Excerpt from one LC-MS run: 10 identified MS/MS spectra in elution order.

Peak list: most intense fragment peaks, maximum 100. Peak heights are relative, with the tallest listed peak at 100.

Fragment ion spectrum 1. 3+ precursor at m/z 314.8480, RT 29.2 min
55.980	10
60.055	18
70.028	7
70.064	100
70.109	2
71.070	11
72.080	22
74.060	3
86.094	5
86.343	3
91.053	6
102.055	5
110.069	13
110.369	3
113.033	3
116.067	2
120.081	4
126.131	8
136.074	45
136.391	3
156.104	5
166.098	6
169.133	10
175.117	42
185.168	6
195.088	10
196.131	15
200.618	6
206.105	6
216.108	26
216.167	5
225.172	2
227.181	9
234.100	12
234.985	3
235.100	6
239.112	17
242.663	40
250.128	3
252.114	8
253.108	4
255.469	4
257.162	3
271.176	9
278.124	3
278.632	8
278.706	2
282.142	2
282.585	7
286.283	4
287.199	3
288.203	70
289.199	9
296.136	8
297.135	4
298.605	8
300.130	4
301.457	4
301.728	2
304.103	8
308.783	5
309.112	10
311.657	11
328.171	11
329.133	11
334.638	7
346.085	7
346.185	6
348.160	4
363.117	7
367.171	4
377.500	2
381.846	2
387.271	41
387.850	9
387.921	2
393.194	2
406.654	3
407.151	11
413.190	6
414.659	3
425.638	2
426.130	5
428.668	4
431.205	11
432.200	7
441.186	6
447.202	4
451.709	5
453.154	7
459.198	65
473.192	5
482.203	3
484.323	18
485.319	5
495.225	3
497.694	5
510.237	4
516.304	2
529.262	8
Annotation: 70.064 = Imm-P; 288.203 = y2; 459.198 = b4; 136.074 = Imm-Y; 175.117 = y1; 387.271 = y3; 242.663 = y4^2; 72.080 = Imm-V; 484.323 = y4; 239.112 = b2; 110.069 = Imm-H; 431.205 = a4; 271.176 = y2-NH3; 278.632 = b5^2; 296.136 = b3; 441.186 = b4-H2O; 86.094 = Imm-L/I; 278.124 = b3-H2O; 74.060 = Imm-T
ID: HTGYPVLR
How sure: fairly confident
Close rivals: none found
Modified residues: none | Precursor mass error: +14.7 ppm | Matched intensity: 52% | Bond coverage: 6 of 7 | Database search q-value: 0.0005

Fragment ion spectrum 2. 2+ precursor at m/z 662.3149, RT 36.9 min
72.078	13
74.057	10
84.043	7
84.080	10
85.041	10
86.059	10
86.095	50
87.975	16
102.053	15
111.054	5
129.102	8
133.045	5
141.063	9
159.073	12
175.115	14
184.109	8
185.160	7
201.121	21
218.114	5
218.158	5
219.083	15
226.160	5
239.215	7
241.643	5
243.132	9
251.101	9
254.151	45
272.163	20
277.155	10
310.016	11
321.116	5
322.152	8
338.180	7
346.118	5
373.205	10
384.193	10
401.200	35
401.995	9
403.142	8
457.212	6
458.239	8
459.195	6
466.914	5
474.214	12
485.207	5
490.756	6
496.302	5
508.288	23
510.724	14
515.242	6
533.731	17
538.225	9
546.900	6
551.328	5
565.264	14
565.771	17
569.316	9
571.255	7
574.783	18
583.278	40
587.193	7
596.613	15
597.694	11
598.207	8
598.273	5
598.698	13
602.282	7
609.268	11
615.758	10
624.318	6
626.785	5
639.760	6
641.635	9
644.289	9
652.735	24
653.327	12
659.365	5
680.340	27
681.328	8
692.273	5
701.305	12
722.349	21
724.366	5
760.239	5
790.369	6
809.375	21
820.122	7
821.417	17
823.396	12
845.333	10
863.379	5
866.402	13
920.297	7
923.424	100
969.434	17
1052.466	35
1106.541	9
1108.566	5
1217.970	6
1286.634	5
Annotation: 923.424 = y9; 86.095 = Imm-L/I; 254.151 = b3-H2O; 583.278 = y11^2; 401.200 = b4; 1052.466 = y10; 680.340 = y6; 508.288 = y4; 809.375 = y7; 272.163 = b3; 866.402 = y8; 159.073 = b2; 701.305 = b8; 373.205 = a4; 141.063 = b2-H2O; 644.289 = b7; 338.180 = y2; 84.043 = Imm-E-H2O; 515.242 = b6; 626.785 = y12^2
ID: ASLEGGEGDGIYR
How sure: confident
Close rivals: none found
Modified residues: none | Precursor mass error: +3.8 ppm | Matched intensity: 39% | Bond coverage: 10 of 12 | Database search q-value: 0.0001 | Protein match: Glucose 1-dehydrogenase (ywfD1, I3R7E8) | Residues: 143-155
Probably mixed in: TDEGVVLATDM[Oxidation]R (2+, m/z 661.83): 322.152 = y2; 538.225 = y4; 609.268 = y5; 722.349 = y6; 821.417 = y7

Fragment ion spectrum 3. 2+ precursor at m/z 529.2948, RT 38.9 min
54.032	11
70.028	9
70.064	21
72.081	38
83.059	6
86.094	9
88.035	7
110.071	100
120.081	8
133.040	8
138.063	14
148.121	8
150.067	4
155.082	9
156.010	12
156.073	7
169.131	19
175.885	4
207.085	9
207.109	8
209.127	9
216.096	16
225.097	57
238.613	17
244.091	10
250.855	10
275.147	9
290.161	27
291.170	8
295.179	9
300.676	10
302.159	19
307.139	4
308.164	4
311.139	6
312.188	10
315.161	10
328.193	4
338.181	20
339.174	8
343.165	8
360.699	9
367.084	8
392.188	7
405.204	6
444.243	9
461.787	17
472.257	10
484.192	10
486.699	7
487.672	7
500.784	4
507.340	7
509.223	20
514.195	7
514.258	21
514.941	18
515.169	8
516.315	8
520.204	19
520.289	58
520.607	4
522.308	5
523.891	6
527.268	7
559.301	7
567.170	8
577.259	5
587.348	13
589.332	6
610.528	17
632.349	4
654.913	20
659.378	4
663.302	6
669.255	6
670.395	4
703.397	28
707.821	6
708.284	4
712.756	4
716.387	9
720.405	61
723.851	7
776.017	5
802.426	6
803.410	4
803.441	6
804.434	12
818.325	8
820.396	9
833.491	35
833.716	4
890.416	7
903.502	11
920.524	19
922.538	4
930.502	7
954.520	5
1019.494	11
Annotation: 110.071 = Imm-H; 720.405 = b7; 520.289 = parent-H2O^2; 225.097 = b2; 833.491 = y7; 70.064 = Imm-P; 338.181 = b3; 920.524 = y8; 903.502 = y8-NH3; 360.699 = b7^2; 86.094 = Imm-L/I; 207.085 = b2-H2O; 392.188 = y3-NH3; 522.308 = y4
ID: HSIPTLAYR
How sure: confident
Close rivals: none found
Modified residues: none | Precursor mass error: +3.2 ppm | Matched intensity: 34% | Bond coverage: 5 of 8 | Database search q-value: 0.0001 | Protein match: MBL fold metallo-hydrolase (elaC, I3R891) | Residues: 136-144

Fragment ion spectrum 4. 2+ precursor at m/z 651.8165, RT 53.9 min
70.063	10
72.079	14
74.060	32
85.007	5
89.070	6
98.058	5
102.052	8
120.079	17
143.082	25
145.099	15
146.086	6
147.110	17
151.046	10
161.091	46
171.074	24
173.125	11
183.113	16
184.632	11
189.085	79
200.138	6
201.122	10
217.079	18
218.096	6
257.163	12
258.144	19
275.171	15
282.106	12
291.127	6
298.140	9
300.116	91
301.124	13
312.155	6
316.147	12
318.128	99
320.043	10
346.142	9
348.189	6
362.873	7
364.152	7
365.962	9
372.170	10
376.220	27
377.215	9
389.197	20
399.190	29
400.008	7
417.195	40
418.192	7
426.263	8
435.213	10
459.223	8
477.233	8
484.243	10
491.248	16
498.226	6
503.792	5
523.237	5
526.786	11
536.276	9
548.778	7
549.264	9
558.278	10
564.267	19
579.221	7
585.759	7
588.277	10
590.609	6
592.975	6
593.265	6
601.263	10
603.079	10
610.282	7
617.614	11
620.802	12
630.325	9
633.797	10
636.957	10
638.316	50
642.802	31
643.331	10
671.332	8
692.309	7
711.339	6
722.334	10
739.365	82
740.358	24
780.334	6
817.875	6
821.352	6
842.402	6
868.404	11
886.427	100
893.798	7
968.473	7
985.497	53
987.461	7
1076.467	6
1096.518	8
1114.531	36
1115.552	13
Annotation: 886.427 = y7; 318.128 = b3; 300.116 = b3-H2O; 739.365 = y6; 189.085 = b2; 985.497 = y8; 638.316 = y5; 161.091 = a2; 417.195 = b4; 1114.531 = y9; 74.060 = a1; 642.802 = parent-H2O^2; 399.190 = b4-H2O; 376.220 = y3; 171.074 = b2-H2O; 258.144 = y2-NH3; 564.267 = b5; 217.079 = internal-SE; 120.079 = Imm-F; 491.248 = y4; 275.171 = y2; 72.079 = Imm-V; 257.163 = y2-H2O; 868.404 = y7-H2O; 435.213 = y7-NH3^2; 484.243 = y8-H2O^2; 722.334 = y6-NH3; 346.142 = internal-TFD-H2O; 549.264 = y9-NH3^2; 1096.518 = y9-H2O; 477.233 = internal-EVFT; 364.152 = internal-TFD; 548.778 = y9-H2O^2; 968.473 = y8-NH3; 348.189 = internal-VFT
ID: TSEVFTFDTQK
How sure: confident
Close rivals: none found
Modified residues: none | Precursor mass error: +3.5 ppm | Matched intensity: 64% | Bond coverage: 8 of 10 | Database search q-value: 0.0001 | Protein match: PGF-CTERM sorting domain-containing protein (HFX_2459, I3R7D4) | Residues: 289-299

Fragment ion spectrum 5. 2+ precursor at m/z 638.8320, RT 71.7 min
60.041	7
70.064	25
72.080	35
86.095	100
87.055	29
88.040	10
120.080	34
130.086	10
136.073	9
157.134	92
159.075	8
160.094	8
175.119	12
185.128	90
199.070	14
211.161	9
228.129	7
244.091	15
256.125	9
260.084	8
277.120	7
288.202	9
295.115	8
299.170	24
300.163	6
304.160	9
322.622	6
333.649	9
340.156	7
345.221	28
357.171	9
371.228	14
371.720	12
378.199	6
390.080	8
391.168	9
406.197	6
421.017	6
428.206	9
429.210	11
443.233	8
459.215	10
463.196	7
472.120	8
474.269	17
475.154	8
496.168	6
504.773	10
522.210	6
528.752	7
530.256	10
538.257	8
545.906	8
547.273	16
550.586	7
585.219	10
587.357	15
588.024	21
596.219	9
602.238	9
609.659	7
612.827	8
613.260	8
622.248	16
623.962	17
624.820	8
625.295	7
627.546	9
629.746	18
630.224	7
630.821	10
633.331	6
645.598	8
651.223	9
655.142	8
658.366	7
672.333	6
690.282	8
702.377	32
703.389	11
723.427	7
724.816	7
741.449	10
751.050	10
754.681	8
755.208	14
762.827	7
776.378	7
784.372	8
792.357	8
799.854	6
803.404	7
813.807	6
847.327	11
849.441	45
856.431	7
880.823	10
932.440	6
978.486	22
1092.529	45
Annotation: 86.095 = Imm-L/I; 157.134 = a2; 185.128 = b2; 849.441 = y7; 1092.529 = y9; 120.080 = Imm-F; 702.377 = y6; 87.055 = Imm-N; 345.221 = y3; 299.170 = b3; 978.486 = y8; 474.269 = y4; 244.091 = internal-NE; 587.357 = y5; 175.119 = y1; 88.040 = Imm-D; 288.202 = y2; 428.206 = b4; 538.257 = y9-NH3^2; 803.404 = b7; 277.120 = internal-EF; 932.440 = b8
ID: ALNEFDIEGLR
How sure: confident
Close rivals: none found
Modified residues: none | Precursor mass error: +2.8 ppm | Matched intensity: 47% | Bond coverage: 9 of 10 | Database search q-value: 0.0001 | Protein match: Propionyl-CoA carboxylase, biotin carboxylase and biotin-carboxyl carrier subunit (pccA, I3R7G3) | Residues: 405-415

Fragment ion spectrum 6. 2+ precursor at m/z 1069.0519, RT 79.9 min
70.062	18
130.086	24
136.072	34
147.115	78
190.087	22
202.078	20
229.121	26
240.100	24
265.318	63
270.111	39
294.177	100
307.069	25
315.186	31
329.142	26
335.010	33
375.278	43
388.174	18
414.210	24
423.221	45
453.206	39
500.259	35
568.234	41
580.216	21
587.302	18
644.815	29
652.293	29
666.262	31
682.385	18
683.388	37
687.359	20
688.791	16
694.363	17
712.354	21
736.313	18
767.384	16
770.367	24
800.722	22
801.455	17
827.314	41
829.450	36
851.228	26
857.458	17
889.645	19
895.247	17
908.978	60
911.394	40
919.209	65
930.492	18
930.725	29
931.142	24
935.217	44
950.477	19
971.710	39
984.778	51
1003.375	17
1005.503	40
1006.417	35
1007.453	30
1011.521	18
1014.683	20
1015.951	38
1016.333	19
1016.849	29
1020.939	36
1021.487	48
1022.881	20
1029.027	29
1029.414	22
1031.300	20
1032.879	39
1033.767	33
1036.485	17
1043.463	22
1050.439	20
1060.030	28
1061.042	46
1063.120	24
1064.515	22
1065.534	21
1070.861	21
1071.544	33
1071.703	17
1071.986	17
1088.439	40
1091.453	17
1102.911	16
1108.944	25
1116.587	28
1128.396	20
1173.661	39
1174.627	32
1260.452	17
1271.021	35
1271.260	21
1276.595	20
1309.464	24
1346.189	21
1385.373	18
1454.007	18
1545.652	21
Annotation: 294.177 = y2; 147.115 = y1; 1021.487 = y9; 423.221 = y3; 829.450 = b7; 500.259 = b9-H2O^2; 652.293 = y5; 1116.587 = b10; 1060.030 = parent-H2O^2; 130.086 = y1-NH3; 682.385 = b6; 587.302 = b11^2; 930.492 = b8; 70.062 = Imm-P; 801.455 = a7
ID: RVETPVFTSVGNVVNDEFK
How sure: fairly confident
Close rivals: none found
Modified residues: none | Precursor mass error: +1.9 ppm | Matched intensity: 19% | Bond coverage: 9 of 18 | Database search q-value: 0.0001 | Protein match: ABC transporter (HFX_1477, I3R4M5) | Residues: 303-321

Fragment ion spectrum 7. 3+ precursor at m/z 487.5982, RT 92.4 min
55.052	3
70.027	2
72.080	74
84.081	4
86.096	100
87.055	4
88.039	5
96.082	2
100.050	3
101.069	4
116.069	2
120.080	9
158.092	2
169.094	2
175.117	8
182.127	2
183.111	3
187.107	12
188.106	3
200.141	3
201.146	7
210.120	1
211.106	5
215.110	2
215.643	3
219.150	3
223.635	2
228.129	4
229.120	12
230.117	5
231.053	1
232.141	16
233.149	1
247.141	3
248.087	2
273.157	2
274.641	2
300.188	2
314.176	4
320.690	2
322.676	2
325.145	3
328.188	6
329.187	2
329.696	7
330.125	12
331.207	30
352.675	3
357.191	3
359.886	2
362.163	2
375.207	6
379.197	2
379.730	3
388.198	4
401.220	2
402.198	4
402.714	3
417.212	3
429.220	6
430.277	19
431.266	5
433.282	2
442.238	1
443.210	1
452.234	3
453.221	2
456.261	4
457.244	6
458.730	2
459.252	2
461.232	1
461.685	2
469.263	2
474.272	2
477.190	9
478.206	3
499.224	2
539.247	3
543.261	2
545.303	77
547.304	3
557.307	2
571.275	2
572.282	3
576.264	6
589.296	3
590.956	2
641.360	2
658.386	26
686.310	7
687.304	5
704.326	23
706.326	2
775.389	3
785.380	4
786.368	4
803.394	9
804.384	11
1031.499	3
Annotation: 86.096 = Imm-L/I; 545.303 = y5; 72.080 = Imm-V; 331.207 = y3; 658.386 = y6; 704.326 = b6; 430.277 = y4; 232.141 = y2; 229.120 = internal-LD; 803.394 = b7; 120.080 = Imm-F; 175.117 = y1; 686.310 = b6-H2O; 329.696 = y6^2; 375.207 = b3; 328.188 = internal-DVL; 457.244 = b4-NH3; 211.106 = b2-NH3; 88.039 = Imm-D; 687.304 = b6-NH3; 786.368 = b7-NH3; 456.261 = b4-H2O; 785.380 = b7-H2O; 101.069 = a1; 200.141 = a2; 215.643 = y4^2; 589.296 = b5; 357.191 = b3-H2O; 572.282 = b5-NH3; 1031.499 = b9; 158.092 = y1-NH3; 474.272 = b4; 215.110 = y2-NH3; 641.360 = y6-NH3; 273.157 = y5^2; 320.690 = y6-H2O^2; 210.120 = b2-H2O; 443.210 = internal-DDVL
ID: QVFVDDVLDVVGR
How sure: confident
Close rivals: none found
Modified residues: none | Precursor mass error: +3.9 ppm | Matched intensity: 72% | Bond coverage: 10 of 12 | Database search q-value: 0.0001 | Protein match: Uncharacterized protein (HFX_0697, I3R2G0) | Residues: 75-87

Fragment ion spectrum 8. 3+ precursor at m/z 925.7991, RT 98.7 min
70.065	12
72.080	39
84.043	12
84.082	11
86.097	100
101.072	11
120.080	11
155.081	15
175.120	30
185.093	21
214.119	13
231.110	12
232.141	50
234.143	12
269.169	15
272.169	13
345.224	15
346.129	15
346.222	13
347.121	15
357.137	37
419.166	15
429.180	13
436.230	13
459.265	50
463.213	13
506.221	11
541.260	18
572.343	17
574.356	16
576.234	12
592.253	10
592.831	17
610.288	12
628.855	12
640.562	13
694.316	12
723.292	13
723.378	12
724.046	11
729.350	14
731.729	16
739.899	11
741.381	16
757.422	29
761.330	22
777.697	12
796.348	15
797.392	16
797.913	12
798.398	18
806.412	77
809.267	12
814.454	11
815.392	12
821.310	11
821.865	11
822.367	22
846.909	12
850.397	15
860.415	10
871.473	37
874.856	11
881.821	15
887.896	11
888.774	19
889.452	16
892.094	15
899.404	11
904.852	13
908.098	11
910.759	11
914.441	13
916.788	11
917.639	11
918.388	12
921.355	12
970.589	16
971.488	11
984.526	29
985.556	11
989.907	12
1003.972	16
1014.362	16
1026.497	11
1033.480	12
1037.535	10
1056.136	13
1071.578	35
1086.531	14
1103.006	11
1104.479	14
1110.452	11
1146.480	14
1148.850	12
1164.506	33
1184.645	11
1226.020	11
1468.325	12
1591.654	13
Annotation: 86.097 = Imm-L/I; 806.412 = y16^2; 232.141 = y2; 459.265 = y4; 72.080 = Imm-V; 871.473 = y8; 357.137 = internal-PSGD; 1071.578 = y10; 1164.506 = b10; 175.120 = y1; 757.422 = y7; 822.367 = b7; 541.260 = internal-PSGDAL; 572.343 = y5; 592.831 = y11^2; 345.224 = y3; 436.230 = y8^2; 429.180 = b4-H2O; 1591.654 = b15; 723.292 = b6; 797.913 = y16-NH3^2; 231.110 = b2; 918.388 = b8-H2O; 70.065 = Imm-P; 84.043 = Imm-E-H2O; 576.234 = b5; 1184.645 = y11; 120.080 = Imm-F
ID: MVSEEFVNDLPSGDALSLNNAINLGR
How sure: confident
Close rivals: none found
Modified residues: none | Precursor mass error: +7.5 ppm | Matched intensity: 44% | Bond coverage: 14 of 25 | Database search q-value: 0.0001 | Protein match: Nucleotide pyrophosphatase (HFX_1590, I3R4Y6) | Residues: 297-322

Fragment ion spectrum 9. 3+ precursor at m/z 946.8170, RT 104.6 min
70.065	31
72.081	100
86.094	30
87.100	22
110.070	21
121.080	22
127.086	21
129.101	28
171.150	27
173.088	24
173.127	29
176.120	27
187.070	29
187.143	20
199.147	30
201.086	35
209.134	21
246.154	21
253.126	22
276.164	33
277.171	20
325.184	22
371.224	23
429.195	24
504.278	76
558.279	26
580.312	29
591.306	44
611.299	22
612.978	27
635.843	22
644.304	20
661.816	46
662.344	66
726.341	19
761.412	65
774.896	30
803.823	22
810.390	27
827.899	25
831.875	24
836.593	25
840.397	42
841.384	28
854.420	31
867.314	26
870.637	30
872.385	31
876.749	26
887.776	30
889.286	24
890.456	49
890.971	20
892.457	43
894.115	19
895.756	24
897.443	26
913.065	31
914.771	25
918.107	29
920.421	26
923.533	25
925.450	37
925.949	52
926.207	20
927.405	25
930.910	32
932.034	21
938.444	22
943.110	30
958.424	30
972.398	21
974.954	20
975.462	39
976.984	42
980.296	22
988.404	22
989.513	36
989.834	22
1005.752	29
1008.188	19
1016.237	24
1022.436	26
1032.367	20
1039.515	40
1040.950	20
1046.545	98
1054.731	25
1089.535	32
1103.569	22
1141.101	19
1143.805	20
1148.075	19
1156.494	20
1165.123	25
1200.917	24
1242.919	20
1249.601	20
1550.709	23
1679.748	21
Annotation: 72.081 = Imm-V; 1046.545 = y10; 504.278 = y4; 662.344 = y6; 761.412 = y7; 925.949 = b17^2 isotope; 890.456 = y8; 661.816 = b12^2; 591.306 = y5; 840.397 = b15^2; 1039.515 = b19^2; 925.450 = b17^2; 989.513 = y9; 201.086 = b2; 276.164 = y2; 86.094 = Imm-L/I; 580.312 = y11^2; 429.195 = internal-EELG; 1103.569 = y20-H2O^2; 635.843 = y12-H2O^2; 110.070 = Imm-H; 1148.075 = y21^2
ID: AEETLAGVHWVEVEELGVEVASVETR
How sure: fairly confident
Close rivals: none found
Modified residues: none | Precursor mass error: +7.3 ppm | Matched intensity: 34% | Bond coverage: 12 of 25 | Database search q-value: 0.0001 | Protein match: Dodecin (ddeA, I3R815) | Residues: 27-52

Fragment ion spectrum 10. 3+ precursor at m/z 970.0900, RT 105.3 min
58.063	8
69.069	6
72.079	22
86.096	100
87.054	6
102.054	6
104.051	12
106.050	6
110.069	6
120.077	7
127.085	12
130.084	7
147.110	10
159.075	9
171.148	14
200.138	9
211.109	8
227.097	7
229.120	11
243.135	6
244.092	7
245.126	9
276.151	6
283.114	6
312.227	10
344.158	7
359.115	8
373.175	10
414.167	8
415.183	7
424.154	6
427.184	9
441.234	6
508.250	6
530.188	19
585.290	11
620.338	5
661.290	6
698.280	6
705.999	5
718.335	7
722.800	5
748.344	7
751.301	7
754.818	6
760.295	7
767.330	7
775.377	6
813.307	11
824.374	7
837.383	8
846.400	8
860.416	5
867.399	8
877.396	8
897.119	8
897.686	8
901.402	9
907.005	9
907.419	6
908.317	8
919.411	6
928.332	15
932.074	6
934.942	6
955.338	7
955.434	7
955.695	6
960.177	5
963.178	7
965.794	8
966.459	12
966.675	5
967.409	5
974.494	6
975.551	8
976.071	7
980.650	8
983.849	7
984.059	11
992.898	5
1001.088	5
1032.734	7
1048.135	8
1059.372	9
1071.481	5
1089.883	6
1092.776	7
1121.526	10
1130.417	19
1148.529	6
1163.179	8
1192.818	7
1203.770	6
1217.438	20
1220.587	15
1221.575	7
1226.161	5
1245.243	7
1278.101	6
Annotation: 86.096 = Imm-L/I; 72.079 = Imm-V; 1217.438 = y10; 530.188 = y8^2; 1130.417 = y9; 928.332 = y7; 1220.587 = b11; 104.051 = Imm-M; 585.290 = b6; 813.307 = y6; 1121.526 = b10; 1059.372 = y8; 877.396 = b8; 748.344 = b7; 415.183 = b4; 130.084 = y1-NH3; 102.054 = Imm-E; 87.054 = Imm-N; 424.154 = internal-YEM; 698.280 = y5; 276.151 = y2; 722.800 = y12^2
ID: VGEEGLYEMLVEDNISAMDDC[Carbamidomethyl]DFEK
How sure: fairly confident
Close rivals: none found
Modified residues: carbamidomethylation on C21 | Precursor mass error: +11.9 ppm | Matched intensity: 37% | Bond coverage: 14 of 24 | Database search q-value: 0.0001 | Protein match: 4Fe-4S dicluster domain-containing protein (hdrD, I3R150) | Residues: 491-515

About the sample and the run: The sample material stems from Haloferax mediterranei ATCC 33500. Conditions of this sample: strain: R-4 (ATCC 33500); material: membrane fraction (detergent micelles); genotype: wild type; treatment: anaerobic with 50 mM nitrate (denitrifying); time: 6 days anaerobic incubation; medium: 20% salt water with 0.5% yeast extract; extract: Triton X-100 solubilised membrane proteins; method: reversed-phase peptide LC, positive ESI QTOF, Auto MS/MS. Digestion: trypsin. Fragmentation method: CID.